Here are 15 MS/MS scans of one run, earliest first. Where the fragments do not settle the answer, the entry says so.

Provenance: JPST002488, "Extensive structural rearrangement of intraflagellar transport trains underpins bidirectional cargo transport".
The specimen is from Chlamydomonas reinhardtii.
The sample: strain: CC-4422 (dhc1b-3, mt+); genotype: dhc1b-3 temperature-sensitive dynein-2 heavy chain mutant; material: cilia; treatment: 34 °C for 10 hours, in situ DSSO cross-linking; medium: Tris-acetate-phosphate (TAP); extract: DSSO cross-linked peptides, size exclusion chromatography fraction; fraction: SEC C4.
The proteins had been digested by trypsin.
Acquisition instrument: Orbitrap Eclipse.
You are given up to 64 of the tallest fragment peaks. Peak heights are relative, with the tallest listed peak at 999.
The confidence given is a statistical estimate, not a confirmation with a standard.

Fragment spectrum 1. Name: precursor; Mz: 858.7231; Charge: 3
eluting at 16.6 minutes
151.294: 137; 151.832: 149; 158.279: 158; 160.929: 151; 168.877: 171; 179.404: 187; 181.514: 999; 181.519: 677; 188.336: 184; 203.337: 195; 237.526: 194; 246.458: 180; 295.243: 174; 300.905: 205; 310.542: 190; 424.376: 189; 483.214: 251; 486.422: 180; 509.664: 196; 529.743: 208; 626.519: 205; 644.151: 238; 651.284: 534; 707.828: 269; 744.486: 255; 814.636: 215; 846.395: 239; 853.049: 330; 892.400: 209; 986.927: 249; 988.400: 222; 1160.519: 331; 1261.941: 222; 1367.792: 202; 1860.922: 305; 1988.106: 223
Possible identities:
#1 AAQHQQHEQQDLANEDEDAAVAR	0.60
Peak assignments: {"846.395": "y8", "1160.519": "y11 +ANE", "529.743": "b9++", "651.284": "b11++ +QD", "707.828": "b12++ +L", "986.927": "b17++", "853.049": "p-NH3+++"}

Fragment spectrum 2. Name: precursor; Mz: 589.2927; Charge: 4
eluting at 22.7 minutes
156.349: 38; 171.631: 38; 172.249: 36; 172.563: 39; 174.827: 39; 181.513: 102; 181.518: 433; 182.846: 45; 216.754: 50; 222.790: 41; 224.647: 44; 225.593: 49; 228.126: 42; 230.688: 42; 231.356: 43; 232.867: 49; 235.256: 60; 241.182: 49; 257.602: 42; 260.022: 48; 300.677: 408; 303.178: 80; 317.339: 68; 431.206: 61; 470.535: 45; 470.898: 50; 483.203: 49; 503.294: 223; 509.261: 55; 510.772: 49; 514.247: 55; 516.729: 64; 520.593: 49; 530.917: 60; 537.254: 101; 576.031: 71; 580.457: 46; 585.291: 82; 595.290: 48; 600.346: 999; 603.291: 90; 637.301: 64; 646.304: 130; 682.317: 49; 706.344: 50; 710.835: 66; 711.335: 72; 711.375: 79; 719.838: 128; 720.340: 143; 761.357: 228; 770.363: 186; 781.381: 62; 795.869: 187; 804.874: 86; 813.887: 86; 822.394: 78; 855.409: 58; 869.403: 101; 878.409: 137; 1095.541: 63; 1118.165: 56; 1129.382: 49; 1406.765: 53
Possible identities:
#1 LQHTDSVATHNSFTSQPSLGAR	0.90
Peak assignments: {"303.178": "y3 +GAR", "503.294": "y5 +SL", "600.346": "y6 +P", "300.677": "y6++", "595.290": "b5", "682.317": "b6 +S", "781.381": "b7 +V", "646.304": "b12++", "431.206": "b12+++", "719.838": "b13++ +F", "770.363": "b14++ +T", "813.887": "b15++ +S", "711.375": "y7-NH3", "537.254": "b10-NH3++", "637.301": "b12-H2O++", "710.835": "b13-H2O++", "761.357": "b14-H2O++", "804.874": "b15-H2O++", "869.403": "b16-NH3++", "711.335": "b13-H2O++ isotope", "720.340": "b13++ isotope"}

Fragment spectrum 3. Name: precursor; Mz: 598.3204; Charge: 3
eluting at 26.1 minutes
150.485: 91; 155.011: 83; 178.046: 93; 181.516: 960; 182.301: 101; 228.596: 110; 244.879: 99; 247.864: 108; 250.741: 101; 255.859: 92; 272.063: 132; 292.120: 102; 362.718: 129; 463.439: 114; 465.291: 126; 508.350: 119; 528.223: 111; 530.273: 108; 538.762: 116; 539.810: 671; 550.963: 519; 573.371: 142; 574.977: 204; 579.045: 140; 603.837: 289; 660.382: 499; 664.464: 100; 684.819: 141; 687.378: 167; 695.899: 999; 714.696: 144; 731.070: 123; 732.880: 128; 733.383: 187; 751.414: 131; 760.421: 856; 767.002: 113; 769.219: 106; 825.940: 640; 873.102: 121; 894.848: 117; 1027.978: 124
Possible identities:
#1 AAMEALQPHRDVSIVR	0.90
Peak assignments: {"573.371": "y5", "539.810": "y9++", "603.837": "y10++ +Q", "660.382": "y11++ +L", "695.899": "y12++ +A", "760.421": "y13++ +E", "825.940": "y14++ +M", "550.963": "y14+++", "751.414": "y13-H2O++"}

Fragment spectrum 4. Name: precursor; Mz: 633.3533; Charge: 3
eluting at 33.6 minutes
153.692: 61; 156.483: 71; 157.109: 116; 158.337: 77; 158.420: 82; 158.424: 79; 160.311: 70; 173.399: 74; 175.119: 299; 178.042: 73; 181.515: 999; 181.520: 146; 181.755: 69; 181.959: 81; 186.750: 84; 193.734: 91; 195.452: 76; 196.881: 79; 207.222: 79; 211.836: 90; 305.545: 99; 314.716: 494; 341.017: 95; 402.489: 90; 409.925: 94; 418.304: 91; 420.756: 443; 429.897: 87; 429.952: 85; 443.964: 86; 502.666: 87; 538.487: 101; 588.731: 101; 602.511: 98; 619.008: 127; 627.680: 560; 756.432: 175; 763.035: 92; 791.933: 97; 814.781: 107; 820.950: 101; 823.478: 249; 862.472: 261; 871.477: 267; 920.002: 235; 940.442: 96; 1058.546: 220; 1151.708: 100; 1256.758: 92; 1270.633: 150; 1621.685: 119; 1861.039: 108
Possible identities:
#1 RTESVVGLSEPDRALLR	0.90
Peak assignments: {"175.119": "y1 +R", "314.716": "y5++", "420.756": "y7++ +PD", "756.432": "y14++", "820.950": "y15++ +E", "871.477": "y16++ +T", "1058.546": "b10", "1270.633": "b12 +PD", "862.472": "b16++", "157.109": "y1-H2O", "823.478": "y7-NH3", "627.680": "p-NH3+++"}

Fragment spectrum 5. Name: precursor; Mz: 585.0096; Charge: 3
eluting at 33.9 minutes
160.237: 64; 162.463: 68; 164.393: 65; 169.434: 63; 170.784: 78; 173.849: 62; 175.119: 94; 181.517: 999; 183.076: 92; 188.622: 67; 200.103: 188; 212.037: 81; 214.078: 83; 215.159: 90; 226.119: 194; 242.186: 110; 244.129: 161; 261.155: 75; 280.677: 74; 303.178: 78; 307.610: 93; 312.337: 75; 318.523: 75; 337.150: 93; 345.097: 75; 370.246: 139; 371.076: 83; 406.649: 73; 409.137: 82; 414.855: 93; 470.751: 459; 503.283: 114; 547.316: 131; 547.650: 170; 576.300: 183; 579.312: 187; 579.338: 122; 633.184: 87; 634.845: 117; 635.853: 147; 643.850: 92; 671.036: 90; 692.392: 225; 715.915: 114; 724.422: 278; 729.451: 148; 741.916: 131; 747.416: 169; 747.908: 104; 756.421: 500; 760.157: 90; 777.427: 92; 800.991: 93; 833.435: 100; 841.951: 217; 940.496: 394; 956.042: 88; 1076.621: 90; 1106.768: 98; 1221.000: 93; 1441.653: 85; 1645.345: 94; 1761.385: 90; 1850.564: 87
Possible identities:
#1 IKQLEAM(ox)VVPRPISR	0.90
Peak assignments: {"175.119": "y1 +R", "635.853": "y11++", "692.392": "y12++ +L", "756.421": "y13++ +Q", "547.316": "y14+++ +K", "242.186": "b2 +IK", "370.246": "b3 +Q", "724.422": "y13-CH4SO++", "747.416": "y13-H2O++", "747.908": "y13-NH3++", "579.338": "p-NH3+++", "547.650": "y14+++ isotope"}

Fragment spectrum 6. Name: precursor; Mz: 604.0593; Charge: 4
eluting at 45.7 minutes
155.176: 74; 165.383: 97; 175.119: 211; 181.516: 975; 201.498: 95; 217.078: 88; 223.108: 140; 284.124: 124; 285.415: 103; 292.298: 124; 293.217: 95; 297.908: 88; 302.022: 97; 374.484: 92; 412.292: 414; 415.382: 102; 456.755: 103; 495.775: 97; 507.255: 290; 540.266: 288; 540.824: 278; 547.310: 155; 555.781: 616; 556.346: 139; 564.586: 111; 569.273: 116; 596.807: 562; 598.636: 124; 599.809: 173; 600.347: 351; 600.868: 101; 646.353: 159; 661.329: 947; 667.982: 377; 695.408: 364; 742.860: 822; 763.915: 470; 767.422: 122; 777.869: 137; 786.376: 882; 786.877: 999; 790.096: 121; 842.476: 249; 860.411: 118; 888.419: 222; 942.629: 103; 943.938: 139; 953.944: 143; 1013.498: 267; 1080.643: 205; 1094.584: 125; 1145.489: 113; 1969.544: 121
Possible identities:
#1 KIAVPEGFSYELYNRNDIER	0.90
Peak assignments: {"175.119": "y1 +R", "540.266": "y8++", "596.807": "y9++ +L", "661.329": "y10++ +E", "742.860": "y11++ +Y", "786.376": "y12++ +S", "888.419": "y14++ +GF", "667.982": "y16+++ +PE", "412.292": "b4", "695.408": "b7 +PEG", "842.476": "b8 +F", "777.869": "y12-NH3++", "943.938": "y15-H2O++", "284.124": "internal PEG", "786.877": "y12++ isotope"}

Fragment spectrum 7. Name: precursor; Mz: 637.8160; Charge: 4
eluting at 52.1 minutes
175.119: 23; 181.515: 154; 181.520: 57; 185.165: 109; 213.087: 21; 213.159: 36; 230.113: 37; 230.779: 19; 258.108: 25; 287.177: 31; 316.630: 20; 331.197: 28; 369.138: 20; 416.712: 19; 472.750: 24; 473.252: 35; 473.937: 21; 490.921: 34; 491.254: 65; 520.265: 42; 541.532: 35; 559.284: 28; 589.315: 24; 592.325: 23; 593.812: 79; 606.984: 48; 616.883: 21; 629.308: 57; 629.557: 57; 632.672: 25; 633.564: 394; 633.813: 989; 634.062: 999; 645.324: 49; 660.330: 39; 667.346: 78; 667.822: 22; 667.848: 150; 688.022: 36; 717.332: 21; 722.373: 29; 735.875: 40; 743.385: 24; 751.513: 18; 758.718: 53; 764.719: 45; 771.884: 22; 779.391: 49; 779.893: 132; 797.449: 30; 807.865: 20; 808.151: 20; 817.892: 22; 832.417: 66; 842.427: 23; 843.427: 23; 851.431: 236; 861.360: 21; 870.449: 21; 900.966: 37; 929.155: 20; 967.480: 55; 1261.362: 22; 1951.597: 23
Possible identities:
#1 QEETKDFISHFLEQQDELRR	0.90
Peak assignments: {"175.119": "y1 +R", "287.177": "y4++ +ELR", "472.750": "y7++ +QQD", "593.812": "y9++ +LE", "667.346": "y10++ +F", "735.875": "y11++ +H", "490.921": "y11+++", "779.391": "y12++ +S", "258.108": "b2 +QE", "369.138": "b3-H2O", "861.360": "b7-NH3", "230.113": "a2", "633.564": "p-NH3++++", "633.813": "p-NH3++++ isotope", "634.062": "p-NH3++++ 2nd isotope"}
Probably co-isolated: IVADIREWVTATGGNPSK/3 at m/z 638.67, with b2 213.159, y3 331.197, y6 559.284, y7 660.330, b7 797.449, y9 832.417

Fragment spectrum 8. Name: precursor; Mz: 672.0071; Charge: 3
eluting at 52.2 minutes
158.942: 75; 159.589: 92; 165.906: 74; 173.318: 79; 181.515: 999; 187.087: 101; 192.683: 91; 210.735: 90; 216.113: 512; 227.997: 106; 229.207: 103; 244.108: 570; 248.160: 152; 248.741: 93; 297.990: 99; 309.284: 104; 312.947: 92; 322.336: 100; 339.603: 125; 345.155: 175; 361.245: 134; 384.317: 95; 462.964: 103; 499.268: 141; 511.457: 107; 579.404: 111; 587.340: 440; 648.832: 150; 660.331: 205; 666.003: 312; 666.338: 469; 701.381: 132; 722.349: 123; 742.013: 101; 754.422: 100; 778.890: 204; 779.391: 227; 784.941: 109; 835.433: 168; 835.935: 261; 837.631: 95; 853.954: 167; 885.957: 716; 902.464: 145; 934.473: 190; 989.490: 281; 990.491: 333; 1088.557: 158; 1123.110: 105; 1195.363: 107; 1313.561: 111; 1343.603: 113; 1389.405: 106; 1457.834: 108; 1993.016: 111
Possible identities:
#1 GWTILM(ox)HAVSNSNPEITK	0.99
Peak assignments: {"248.160": "y2 +TK", "361.245": "y3 +I", "587.340": "y5 +PE", "701.381": "y6 +N", "902.464": "y8 +NS", "989.490": "y9 +S", "1088.557": "y10 +V", "648.832": "y12++ +HA", "722.349": "y13++ +M(ox)", "778.890": "y14++ +L", "835.433": "y15++ +I", "885.957": "y16++ +T", "244.108": "b2 +GW", "345.155": "b3 +T", "853.954": "y16-CH4SO++", "216.113": "a2", "666.003": "p-H2O+++", "666.338": "p-H2O+++ isotope", "779.391": "y14++ isotope", "835.935": "y15++ isotope", "990.491": "y9 isotope"}

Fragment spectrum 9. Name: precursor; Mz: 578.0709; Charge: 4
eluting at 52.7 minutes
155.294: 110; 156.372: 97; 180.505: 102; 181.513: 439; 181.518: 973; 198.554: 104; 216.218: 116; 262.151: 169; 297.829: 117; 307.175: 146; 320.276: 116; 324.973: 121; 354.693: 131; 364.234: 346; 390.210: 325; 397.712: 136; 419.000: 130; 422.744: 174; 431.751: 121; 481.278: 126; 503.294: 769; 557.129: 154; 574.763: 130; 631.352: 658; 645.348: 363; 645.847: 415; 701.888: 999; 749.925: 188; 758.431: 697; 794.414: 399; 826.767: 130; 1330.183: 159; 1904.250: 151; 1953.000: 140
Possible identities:
#1 LIHPSKAGQVEELLYQLQSR	0.90
Peak assignments: {"262.151": "y2 +SR", "390.210": "y3 +Q", "503.294": "y4 +L", "631.352": "y5 +Q", "794.414": "y6 +Y", "397.712": "y6++", "364.234": "b3 +LIH", "645.348": "b12++", "701.888": "b13++ +L", "758.431": "b14++ +L", "307.175": "y5-H2O++", "645.847": "b12++ isotope"}

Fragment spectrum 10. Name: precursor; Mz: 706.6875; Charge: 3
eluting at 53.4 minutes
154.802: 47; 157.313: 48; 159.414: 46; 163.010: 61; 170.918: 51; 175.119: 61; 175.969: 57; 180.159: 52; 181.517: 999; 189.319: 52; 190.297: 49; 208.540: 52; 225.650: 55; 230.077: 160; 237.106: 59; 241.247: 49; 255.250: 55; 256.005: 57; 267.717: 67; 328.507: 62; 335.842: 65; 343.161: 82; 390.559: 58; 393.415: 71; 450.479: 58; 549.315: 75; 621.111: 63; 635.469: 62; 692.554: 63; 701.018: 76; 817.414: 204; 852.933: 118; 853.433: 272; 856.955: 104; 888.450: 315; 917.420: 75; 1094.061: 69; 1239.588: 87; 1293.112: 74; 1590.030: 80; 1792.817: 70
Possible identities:
#1 DNIAATVLM(ox)VREEEVGAER	0.90
Peak assignments: {"175.119": "y1 +R", "817.414": "y14++", "852.933": "y15++ +A", "888.450": "y16++ +A", "230.077": "b2 +DN", "343.161": "b3 +I", "701.018": "p-NH3+++"}

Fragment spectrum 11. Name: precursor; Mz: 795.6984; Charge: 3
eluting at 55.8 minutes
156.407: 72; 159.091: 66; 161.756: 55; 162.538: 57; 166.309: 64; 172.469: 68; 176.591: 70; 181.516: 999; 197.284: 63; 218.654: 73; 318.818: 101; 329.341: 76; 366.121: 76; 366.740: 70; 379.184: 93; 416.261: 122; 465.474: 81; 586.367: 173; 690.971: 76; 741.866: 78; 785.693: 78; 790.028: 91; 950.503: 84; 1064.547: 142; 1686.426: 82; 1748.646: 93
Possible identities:
#1 QTQDGETWFNNGGSNYAVQLR	0.60
Peak assignments: {"416.261": "y3 +QLR", "586.367": "y5 +AV", "950.503": "y8 +SNY", "1064.547": "y10 +GG", "790.028": "p-NH3+++", "159.091": "imm W"}

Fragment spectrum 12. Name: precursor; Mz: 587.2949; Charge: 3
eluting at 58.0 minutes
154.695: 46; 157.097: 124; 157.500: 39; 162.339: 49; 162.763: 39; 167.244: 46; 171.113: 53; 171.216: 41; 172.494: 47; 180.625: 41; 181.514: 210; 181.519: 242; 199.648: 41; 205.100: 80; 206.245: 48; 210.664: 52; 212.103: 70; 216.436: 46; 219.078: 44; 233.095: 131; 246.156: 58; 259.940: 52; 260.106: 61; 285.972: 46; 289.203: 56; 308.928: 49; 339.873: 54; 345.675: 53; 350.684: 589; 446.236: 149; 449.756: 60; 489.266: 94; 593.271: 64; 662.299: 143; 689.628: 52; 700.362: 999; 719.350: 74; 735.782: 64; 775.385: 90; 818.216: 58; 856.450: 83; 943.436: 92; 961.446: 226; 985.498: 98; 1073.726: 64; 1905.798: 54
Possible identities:
#1 TMIMQGLEGVPNINDK	0.90
Peak assignments: {"489.266": "y4", "700.362": "y6 +PN", "350.684": "y6++", "856.450": "y8 +GV", "985.498": "y9 +E", "233.095": "b2 +TM", "662.299": "b6", "775.385": "b7 +L", "961.446": "b9 +EG", "943.436": "b9-H2O", "205.100": "a2", "157.097": "internal GV", "171.113": "internal GL", "212.103": "internal PN", "260.106": "internal MQ"}

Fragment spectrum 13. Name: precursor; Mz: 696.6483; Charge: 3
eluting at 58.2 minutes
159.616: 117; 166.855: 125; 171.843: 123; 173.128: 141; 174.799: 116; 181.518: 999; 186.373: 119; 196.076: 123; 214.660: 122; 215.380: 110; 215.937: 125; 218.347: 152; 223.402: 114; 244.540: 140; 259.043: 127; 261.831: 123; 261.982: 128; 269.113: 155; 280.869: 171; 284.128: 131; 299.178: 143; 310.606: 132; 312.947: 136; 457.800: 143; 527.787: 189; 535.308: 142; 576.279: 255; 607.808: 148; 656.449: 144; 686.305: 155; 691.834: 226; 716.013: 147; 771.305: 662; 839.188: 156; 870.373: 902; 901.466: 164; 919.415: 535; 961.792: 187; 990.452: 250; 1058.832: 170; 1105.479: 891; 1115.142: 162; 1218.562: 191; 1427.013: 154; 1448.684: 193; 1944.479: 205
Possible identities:
#1 AHGAFGDDVLDADDLNWEK	0.90
Peak assignments: {"576.279": "y4", "919.415": "y7 +DDL", "990.452": "y8 +A", "1105.479": "y9 +D", "1218.562": "y10 +L", "771.305": "b8", "870.373": "b9 +V"}

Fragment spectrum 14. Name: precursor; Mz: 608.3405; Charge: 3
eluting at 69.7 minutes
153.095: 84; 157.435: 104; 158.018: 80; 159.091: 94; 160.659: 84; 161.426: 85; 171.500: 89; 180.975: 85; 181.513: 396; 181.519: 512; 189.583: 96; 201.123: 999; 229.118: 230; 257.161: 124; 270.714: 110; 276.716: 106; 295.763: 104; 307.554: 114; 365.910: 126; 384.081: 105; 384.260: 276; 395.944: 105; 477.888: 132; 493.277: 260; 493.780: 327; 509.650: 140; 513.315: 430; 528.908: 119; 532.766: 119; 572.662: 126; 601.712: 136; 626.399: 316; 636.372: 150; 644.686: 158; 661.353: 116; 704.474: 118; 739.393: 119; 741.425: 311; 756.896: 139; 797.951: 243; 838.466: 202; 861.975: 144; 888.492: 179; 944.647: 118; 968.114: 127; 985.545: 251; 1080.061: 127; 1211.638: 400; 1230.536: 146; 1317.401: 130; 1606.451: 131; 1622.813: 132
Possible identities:
#1 DIAAKIPEPFDLPQLR	0.90
Peak assignments: {"513.315": "y4", "257.161": "y4++", "626.399": "y5 +L", "741.425": "y6 +D", "888.492": "y7 +F", "985.545": "y8 +P", "493.277": "y8++", "1211.638": "y10 +PE", "797.951": "y14++", "229.118": "b2 +DI", "838.466": "b8", "201.123": "a2", "384.260": "internal IAAK"}

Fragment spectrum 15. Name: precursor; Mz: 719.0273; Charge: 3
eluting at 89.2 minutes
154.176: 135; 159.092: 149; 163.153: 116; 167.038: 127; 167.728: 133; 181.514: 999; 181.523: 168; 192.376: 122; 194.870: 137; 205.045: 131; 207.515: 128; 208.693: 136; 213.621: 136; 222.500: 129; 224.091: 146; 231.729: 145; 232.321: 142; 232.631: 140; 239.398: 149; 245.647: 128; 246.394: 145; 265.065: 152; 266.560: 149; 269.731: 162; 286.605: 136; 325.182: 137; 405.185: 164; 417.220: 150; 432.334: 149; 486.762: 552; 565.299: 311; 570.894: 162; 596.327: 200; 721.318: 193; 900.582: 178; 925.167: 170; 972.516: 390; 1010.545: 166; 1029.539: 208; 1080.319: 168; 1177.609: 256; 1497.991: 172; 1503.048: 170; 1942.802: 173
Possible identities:
#1 QSMFVSWLFGPPNVPYTGK	0.60
Peak assignments: {"565.299": "y5", "972.516": "y9", "486.762": "y9++", "1029.539": "y10 +G", "159.092": "imm W"}